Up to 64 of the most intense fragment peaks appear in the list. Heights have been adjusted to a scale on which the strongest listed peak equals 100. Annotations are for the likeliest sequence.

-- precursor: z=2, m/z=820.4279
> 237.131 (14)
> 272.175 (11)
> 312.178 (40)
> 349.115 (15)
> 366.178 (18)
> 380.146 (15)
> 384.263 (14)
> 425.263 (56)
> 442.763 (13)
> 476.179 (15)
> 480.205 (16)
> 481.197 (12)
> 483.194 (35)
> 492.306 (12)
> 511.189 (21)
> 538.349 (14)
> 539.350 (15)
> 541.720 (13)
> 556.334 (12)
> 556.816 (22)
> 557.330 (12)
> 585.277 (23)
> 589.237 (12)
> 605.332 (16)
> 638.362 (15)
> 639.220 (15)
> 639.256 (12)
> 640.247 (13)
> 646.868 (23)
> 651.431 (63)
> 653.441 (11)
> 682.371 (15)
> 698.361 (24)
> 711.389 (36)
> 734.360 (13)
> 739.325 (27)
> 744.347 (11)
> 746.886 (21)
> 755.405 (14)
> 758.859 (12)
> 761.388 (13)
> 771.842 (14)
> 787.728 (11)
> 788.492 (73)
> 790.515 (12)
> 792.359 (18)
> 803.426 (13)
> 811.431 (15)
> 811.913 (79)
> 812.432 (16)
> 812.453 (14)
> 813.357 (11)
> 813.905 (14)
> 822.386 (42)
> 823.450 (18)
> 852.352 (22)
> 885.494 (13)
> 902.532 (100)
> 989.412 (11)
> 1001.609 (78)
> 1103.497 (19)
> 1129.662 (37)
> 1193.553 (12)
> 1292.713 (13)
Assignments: 425.26 y3 | 538.35 y4 | 651.43 y5 | 788.49 y6 | 902.53 y7 | 1001.61 y8 | 1129.66 y9 | 1292.71 y10 | 646.87 y10²⁺ | 711.39 y11²⁺ | 511.19 b4 | 639.26 b5 | 852.35 b7 | 989.41 b8 | 885.49 y7-NH3 | 556.82 y9-NH3²⁺ | 638.36 y10-NH3²⁺ | 483.19 a4 | 811.43 precursor-H2O²⁺ | 811.91 precursor-NH3²⁺ | 380.15 int SEY
Best match: MSEYQVNHLIVHR[Methyl] (0.70) or anything else (0.30)
Measured neutral mass: 1638.841 Da

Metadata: Origin (species): Adineta vaga. Recorded for this sample: material: whole animal soluble protein extract. Digestion was done with trypsin. MS/MS acquired on timsTOF Pro.